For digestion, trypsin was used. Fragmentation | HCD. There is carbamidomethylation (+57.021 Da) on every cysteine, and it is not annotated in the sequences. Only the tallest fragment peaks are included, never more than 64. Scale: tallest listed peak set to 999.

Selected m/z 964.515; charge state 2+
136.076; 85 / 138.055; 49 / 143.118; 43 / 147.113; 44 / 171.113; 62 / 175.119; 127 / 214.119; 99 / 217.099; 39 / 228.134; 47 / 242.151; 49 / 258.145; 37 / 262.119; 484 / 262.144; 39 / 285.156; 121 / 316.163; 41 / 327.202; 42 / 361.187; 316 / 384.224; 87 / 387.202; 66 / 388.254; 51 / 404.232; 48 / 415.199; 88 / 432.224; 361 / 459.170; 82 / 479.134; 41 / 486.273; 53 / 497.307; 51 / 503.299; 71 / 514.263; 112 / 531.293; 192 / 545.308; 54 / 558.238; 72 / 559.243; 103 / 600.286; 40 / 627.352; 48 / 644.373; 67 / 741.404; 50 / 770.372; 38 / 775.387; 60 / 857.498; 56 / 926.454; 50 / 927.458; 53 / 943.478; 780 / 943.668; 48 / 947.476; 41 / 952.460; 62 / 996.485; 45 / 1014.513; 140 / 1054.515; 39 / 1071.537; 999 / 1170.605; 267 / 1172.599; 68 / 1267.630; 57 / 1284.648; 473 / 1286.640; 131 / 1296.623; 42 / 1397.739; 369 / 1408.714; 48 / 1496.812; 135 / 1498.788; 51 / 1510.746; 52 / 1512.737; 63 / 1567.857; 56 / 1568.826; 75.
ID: FNVAVINVGAPAGGMNAAVR (confidence 99%)
Residues the ladder does not order: F1-N2, P11-A12, G13-V19
Explained peaks:
ion	m/z
int. VA-CO	143.118
int. VA	171.113
y1	175.119
int. NV	214.119
int. IN	228.134
int. AAV	242.151
b2	262.119
int. NVA	285.156
int. VIN	327.202
b3	361.187
int. NVAV	384.224
a4	404.232
b4-NH3	415.199
b4	432.224
a5	503.299
b5-NH3	514.263
b5	531.293
b6-NH3	627.352
b6	644.373
y8	775.387
y10-NH3	926.454
y10-NH3 iso1	927.458
y10	943.478
y11	1014.513
y12-NH3	1054.515
y12	1071.537
y13	1170.605
y14-NH3	1267.630
y14	1284.648
y15	1397.739
y16	1496.812